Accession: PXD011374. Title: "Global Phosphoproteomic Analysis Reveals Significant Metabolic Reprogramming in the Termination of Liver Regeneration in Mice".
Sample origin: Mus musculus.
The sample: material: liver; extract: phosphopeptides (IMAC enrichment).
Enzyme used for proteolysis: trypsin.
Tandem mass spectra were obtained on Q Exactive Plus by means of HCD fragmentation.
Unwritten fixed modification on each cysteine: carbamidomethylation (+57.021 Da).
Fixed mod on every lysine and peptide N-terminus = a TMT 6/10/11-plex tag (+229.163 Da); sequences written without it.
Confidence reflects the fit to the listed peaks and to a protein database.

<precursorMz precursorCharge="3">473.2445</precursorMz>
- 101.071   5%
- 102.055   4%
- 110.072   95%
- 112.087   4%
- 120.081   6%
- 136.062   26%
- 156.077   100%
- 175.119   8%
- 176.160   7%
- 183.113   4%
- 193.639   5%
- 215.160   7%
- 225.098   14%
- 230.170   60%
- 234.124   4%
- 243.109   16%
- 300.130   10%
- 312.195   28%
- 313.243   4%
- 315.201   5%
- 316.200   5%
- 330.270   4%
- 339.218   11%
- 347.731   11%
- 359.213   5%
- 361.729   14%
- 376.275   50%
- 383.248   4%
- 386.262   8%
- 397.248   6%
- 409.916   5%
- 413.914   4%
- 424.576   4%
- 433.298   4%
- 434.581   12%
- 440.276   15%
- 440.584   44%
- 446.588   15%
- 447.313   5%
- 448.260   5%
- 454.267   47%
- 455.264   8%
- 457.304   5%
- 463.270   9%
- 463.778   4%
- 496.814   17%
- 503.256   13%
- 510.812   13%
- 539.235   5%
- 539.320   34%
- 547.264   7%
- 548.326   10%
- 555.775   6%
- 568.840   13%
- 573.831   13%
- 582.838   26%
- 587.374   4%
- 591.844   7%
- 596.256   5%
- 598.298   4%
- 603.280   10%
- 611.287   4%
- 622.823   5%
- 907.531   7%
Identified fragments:
156.077	y1 +H
243.109	y2 +S
300.130	y3 +G
598.298	y6 +ANI
193.639	b1++ +R
457.304	b2 +A
503.256	b7++
225.098	y2-H2O
312.195	b4-H3PO4++
361.729	b5-H3PO4++
397.248	b6-H3PO4++
907.531	b7-H3PO4
454.267	b7-H3PO4++
510.812	b8-H3PO4++
539.320	b9-H3PO4++
582.838	b10-H3PO4++
622.823	b10-H2O++
440.584	precursor-H3PO4+++
110.072	imm H
112.087	imm R-NH3
230.170	whole tag
Peptide call: RAPS[Phospho]VANIGSH
Estimated probability: 0.99
Mods: phosphorylation on S4 | Molecular formula: C54[13C]4H98N18[15N]O20P | Calculated mass: 1416.7078 Da | Intensity explained: 60% | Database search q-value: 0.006 | Protein match: Filamin-A (Flna, Q8BTM8) | Observed mass: 1416.712 Da | Peptide ends: one end was not made by the enzyme | Order not fixed by the main ion series: P3-V5, A6-N7